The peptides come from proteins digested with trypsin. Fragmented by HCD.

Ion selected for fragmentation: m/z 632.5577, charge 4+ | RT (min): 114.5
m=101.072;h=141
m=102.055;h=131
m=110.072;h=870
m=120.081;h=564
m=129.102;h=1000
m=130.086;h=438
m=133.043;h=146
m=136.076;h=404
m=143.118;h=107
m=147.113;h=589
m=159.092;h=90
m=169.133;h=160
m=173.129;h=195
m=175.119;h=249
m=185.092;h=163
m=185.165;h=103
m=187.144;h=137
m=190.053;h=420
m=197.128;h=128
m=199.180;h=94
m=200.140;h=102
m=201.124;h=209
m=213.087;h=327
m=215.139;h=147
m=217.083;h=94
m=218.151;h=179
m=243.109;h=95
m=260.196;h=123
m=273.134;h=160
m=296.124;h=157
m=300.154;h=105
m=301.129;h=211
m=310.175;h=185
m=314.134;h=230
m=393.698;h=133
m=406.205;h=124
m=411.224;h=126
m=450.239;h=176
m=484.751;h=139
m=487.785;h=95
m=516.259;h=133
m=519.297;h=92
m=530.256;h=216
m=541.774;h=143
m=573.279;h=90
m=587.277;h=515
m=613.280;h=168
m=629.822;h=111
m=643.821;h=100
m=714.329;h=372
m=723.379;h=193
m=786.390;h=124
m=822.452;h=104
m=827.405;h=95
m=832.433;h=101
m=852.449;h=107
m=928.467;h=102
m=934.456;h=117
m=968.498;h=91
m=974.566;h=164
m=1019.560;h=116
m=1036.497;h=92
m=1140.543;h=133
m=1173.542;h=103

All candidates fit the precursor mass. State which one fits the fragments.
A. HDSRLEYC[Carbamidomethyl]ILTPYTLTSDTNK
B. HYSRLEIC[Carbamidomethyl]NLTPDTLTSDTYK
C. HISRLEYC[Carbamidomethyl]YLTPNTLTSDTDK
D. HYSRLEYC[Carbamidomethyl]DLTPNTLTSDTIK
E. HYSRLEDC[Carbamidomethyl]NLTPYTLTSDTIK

B, namely HYSRLEIC[Carbamidomethyl]NLTPDTLTSDTYK. Matched fragment ions of the b and y series: 1 for A, 16 for B, 3 for C, 5 for D and 5 for E.

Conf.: confident
Marked peaks:
- y1, 147.113
- y2, 310.175
- y3, 411.224
- y5, 613.280
- y6, 714.329
- y7, 827.405
- y8, 928.467
- y10, 1140.543
- b2, 301.129
- b6, 786.390
- b6 2+, 393.698
- b7 2+, 450.239
- b8 2+, 530.256
- b9, 1173.542
- b9 2+, 587.277
- b10 2+, 643.821
- y1-H2O, 129.102
- y1-NH3, 130.086
- a2, 273.134
- int PD-CO, 185.092
- int LT-CO, 187.144
- int LT-H2O, 197.128
- int PD, 213.087
- int LT, 215.139
- int DT, 217.083
- int TPD-H2O, 296.124
- int TPD, 314.134
- imm(E), 102.055
- imm(H), 110.072
- imm(C(cam)), 133.043
- imm(Y), 136.076